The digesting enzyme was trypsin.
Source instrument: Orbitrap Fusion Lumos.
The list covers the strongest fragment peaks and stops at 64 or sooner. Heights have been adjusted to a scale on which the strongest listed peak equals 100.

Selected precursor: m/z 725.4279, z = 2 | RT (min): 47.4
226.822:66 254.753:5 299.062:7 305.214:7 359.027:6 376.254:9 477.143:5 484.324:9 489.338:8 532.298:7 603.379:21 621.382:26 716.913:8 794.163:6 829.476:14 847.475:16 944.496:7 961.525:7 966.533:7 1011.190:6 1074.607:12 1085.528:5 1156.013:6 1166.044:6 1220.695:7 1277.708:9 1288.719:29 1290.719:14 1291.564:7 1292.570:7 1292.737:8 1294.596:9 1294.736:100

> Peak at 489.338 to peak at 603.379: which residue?
The residue matching the gap of 114.041 is asparagine (N), residue mass 114.043.

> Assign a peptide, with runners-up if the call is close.
(+304.21)-ALNPEHPVIR
Confidence: 99%

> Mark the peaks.
484.324 [y4], 621.382 [y5], 847.475 [y7], 961.525 [y8], 1074.607 [y9], 376.254 [b1], 489.338 [b2], 603.379 [b3], 829.476 [b5], 966.533 [b6], 532.298 [b7++], 944.496 [y8-NH3], 716.913 [precursor-NH3++], 305.214 [whole tag]

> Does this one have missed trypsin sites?
None present.

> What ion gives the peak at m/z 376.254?
The annotation at m/z 376.254 is b1, which stands for the first residue (A), charge 1+.

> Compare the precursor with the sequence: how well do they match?
Against the calculated m/z of 725.4285, the error is -0.8 ppm.

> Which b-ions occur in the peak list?
b1, b2, b3, b5, b6 and b7.